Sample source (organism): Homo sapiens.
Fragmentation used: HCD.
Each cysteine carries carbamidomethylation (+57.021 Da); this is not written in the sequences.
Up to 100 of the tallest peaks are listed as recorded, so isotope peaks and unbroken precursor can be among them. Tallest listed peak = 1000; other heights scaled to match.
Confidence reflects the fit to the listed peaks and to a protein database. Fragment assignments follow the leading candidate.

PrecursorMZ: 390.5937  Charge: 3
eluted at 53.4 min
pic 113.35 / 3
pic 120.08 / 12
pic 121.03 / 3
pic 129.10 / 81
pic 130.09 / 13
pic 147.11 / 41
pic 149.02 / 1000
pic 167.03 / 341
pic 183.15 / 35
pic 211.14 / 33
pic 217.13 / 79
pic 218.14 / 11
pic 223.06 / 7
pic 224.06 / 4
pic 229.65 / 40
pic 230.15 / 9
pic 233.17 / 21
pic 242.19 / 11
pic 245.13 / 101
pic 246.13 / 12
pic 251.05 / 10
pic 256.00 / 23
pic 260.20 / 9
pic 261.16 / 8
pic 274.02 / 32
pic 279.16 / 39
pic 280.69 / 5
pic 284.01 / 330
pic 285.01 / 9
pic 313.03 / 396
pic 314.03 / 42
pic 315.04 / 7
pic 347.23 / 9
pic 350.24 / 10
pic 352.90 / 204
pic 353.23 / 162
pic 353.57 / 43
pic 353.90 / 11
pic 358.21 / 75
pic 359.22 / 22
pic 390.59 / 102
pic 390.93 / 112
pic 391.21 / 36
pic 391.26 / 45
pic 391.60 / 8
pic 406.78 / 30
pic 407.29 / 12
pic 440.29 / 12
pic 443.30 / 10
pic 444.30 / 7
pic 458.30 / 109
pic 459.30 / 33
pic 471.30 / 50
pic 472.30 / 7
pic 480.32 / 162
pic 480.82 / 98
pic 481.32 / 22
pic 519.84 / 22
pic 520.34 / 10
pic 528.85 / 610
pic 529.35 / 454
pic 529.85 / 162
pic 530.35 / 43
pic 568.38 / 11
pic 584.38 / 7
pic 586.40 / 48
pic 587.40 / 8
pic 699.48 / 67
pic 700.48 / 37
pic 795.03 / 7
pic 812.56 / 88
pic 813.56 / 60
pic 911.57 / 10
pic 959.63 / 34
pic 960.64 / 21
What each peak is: y(1) = 147.11 | y(2) = 260.20 | y(4) = 458.30 | y(4)²⁺ = 229.65 | y(5) = 586.40 | y(6) = 699.48 | y(6)²⁺ = 350.24 | y(7) = 812.56 | y(7)²⁺ = 406.78 | y(8) = 959.63 | y(8)²⁺ = 480.32 | y(9)²⁺ = 528.85 | y(9)³⁺ = 352.90 | b(2) = 211.14 | b(3) = 358.21 | b(4) = 471.30 | b(5) = 584.38 | y(1)-H2O = 129.10 | y(1)-NH3 = 130.09 | y(2)-H2O = 242.19 | y(4)-H2O = 440.29 | y(5)-H2O = 568.38 | y(9)-H2O²⁺ = 519.84 | a(2) = 183.15 | a(4) = 443.30 | prec³⁺ = 390.59 | immonium F = 120.08 | y(4)²⁺+i = 230.15 | y(9)³⁺+i = 353.23 | y(9)³⁺+2i = 353.57 | y(9)³⁺+3i = 353.90 | b(3)+i = 359.22 | prec³⁺+i = 390.93 | prec³⁺+2i = 391.26 | prec³⁺+3i = 391.60 | y(7)²⁺+i = 407.29 | y(4)+i = 459.30 | b(4)+i = 472.30 | y(8)²⁺+i = 480.82 | y(8)²⁺+2i = 481.32 | y(9)-H2O²⁺+i = 520.34 | y(9)²⁺+i = 529.35 | y(9)²⁺+2i = 529.85 | y(9)²⁺+3i = 530.35 | y(5)+i = 587.40 | y(6)+i = 700.48 | y(7)+i = 813.56 | y(8)+i = 960.64
Best candidate: LPFILKPTLK (uncertain); alternatively LPFLLKPTLK (uncertain)
Leucine and isoleucine cannot be told apart here.
Precursor neutral mass: 1168.759 Da